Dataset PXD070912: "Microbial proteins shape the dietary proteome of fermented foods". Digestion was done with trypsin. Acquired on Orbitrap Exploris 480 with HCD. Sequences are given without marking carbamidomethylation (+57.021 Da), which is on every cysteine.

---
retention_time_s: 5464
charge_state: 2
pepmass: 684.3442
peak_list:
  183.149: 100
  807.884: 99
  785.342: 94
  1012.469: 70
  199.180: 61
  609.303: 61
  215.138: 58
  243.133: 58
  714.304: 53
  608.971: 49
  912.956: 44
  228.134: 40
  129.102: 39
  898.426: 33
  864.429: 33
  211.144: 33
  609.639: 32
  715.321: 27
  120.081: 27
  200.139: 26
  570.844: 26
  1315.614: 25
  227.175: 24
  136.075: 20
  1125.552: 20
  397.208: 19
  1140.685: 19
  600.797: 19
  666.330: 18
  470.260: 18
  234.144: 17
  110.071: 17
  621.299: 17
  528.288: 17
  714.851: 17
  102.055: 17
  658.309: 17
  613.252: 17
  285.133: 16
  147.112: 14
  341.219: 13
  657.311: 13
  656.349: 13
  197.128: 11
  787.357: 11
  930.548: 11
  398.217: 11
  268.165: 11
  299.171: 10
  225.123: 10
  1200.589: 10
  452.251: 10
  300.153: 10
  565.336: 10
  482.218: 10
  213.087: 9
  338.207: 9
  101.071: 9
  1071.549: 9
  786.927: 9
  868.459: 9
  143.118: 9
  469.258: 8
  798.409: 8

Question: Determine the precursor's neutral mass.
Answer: Mass (neutral) 1366.674 Da, computed as (m/z − 1.00728) × 2.

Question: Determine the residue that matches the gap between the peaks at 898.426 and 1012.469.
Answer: The two peaks differ by 114.043; this matches asparagine (N), residue mass 114.043.

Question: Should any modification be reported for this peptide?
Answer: None to report.

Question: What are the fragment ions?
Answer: 785.342 -> y6 | 1012.469 -> y8 | 215.138 -> a2 | 243.133 -> b2 | 714.304 -> y5 | 898.426 -> y7 | 120.081 -> F immonium | 1125.552 -> y9 | 470.260 -> b4 | 102.055 -> a1 | 613.252 -> y4 | 341.219 -> int LIN | 299.171 -> int NLA | 225.123 -> b2-H2O | 452.251 -> b4-H2O | 565.336 -> b5-H2O | 482.218 -> y3 | 338.207 -> b3-H2O | 868.459 -> b8-H2O

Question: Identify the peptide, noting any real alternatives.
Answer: ELINLATMCRF
Assignment confidence: 0.99
Alternative assignments: n/a